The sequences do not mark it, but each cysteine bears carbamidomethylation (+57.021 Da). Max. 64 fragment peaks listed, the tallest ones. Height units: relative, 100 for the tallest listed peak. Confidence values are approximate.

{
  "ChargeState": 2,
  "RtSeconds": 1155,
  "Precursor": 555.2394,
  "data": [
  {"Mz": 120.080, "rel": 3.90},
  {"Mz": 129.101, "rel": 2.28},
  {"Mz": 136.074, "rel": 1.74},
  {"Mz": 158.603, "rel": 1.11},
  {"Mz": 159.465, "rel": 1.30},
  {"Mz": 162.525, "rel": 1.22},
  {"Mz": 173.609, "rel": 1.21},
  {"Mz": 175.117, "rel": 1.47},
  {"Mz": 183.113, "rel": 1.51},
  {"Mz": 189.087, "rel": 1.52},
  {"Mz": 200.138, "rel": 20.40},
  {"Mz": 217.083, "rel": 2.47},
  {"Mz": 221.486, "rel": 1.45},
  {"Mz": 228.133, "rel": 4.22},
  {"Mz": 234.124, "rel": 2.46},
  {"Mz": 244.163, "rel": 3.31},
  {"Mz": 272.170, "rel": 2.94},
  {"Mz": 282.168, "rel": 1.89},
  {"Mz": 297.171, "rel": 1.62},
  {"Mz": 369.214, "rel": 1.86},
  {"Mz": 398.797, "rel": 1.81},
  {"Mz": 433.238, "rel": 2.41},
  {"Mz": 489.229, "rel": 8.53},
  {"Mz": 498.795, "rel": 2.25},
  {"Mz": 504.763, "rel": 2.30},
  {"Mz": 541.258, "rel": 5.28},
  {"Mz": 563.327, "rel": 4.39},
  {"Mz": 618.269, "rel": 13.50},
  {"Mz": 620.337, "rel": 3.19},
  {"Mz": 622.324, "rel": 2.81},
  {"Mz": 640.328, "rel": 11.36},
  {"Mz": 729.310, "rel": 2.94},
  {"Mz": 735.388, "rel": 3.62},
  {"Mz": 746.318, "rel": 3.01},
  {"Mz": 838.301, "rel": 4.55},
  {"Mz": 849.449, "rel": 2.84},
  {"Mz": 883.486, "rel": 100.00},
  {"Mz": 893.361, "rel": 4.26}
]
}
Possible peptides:
1. TDFQEGCPR	0.99
Formula: C45H68N14O17S; Calculated monoisotopic mass: 1108.4608 Da; Intensity explained: 19%; Bonds covered: 6 of 8; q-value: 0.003; From protein: Persulfide dioxygenase ETHE1, mitochondrial (CG30022;CG30023, Q86PD3); Location: 188-196; Organism: Drosophila melanogaster; Observed mass: 1108.464 Da
What each peak is: 618.269 (y5), 489.229 (y4), 838.301 (b7), 120.080 (Imm-F), 746.318 (y6), 729.310 (y6-NH3), 272.170 (y2), 217.083 (b2), 189.087 (a2), 175.117 (y1)

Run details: Organism of origin: Drosophila melanogaster. Conditions of this sample: strain: S2 cells; material: nuclear extract; extract: immunoprecipitation eluate. Protease for the digest: trypsin. The peptides were measured on Orbitrap Fusion Lumos.